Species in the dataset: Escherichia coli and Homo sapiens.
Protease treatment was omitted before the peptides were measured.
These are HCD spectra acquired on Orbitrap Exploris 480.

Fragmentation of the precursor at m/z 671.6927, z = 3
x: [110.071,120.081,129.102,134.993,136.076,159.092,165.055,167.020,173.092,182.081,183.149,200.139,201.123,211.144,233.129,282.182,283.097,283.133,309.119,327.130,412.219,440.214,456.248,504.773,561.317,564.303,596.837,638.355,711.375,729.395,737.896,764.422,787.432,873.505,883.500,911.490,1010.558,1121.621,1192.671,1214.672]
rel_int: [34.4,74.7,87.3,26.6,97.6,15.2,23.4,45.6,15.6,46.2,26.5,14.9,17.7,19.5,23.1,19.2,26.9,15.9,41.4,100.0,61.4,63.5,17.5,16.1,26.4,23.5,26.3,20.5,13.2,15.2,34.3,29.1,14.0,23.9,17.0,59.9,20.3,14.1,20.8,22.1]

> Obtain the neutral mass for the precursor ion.
Computed: 2012.056 Da. Method: (m/z − 1.00728) × 3.

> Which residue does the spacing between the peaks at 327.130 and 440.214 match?
The gap amounts to 113.084; the matching residue is leucine or isoleucine (L/I) at residue mass 113.084.

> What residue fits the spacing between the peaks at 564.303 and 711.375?
With a residue mass of 147.068, phenylalanine (F) matches the gap of 147.072.

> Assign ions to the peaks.
182.081: y1 | 564.303: y5 | 711.375: y6 | 1214.672: y10 | 737.896: y12²⁺ | 787.432: y13²⁺ | 327.130: b3 | 440.214: b4 | 309.119: b3-H2O | 412.219: a4 | 173.092: internal AT | 183.149: internal PL-CO | 211.144: internal PL | 282.182: internal PLA | 764.422: internal PYPRIH | 110.071: imm. H | 120.081: imm. F | 136.076: imm. Y

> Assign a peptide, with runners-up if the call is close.
(-17.03)-QTNLVPYPRIHFPLATY (0.99)

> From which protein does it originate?
Tubulin alpha-1A chain (TUBA1A, Q71U36, Homo sapiens), residues 256 to 272; number of other genes with the same peptide: 5.

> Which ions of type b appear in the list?
b3 and b4.

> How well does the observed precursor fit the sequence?
The m/z should be 671.6913 in theory, so the error is +2.1 ppm.

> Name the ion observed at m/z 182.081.
You are looking at y1 at m/z 182.081, which corresponds to the last residue (Y), charge 1+.